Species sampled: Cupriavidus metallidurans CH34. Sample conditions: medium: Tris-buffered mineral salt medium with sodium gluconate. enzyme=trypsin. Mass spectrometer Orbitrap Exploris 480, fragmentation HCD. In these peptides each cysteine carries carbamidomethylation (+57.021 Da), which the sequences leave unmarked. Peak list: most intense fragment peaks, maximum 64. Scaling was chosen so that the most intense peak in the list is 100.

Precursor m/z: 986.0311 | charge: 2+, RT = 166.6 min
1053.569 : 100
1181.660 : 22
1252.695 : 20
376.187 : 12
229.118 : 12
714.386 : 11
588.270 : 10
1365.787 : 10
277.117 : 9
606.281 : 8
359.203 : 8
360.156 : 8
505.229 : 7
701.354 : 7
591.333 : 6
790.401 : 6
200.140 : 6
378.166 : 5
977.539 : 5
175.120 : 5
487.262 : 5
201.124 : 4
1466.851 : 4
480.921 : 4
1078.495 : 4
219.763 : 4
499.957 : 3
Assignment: DLFETLAKPLEGAVQPSR
Reliability: 99%
Could also be: none close
PTMs: none | Formula: C88H143N23O28 | Precursor mass error: +0.2 ppm | Share of listed intensity explained: 94% | Bonds covered: 11 of 17 | Source protein: Protein-L-isoaspartate O-methyltransferase (pcm, Q1LJU4) | Location: 197-214 | Taxon: Cupriavidus metallidurans | Measured neutral mass: 1970.048 Da
Annotated peaks:
175.12,y1 +R
359.20,y3 +PS
487.26,y4 +Q
714.39,y7 +GAV
1053.57,y10 +PLE
1181.66,y11 +K
591.33,y11++
1252.70,y12 +A
1365.79,y13 +L
1466.85,y14 +T
229.12,b2 +DL
376.19,b3 +F
505.23,b4 +E
606.28,b5 +T
790.40,b7 +LA
588.27,b5-H2O
701.35,b6-H2O
201.12,a2
200.14,internal AK
277.12,internal FE
360.16,internal FET-H2O
378.17,internal FET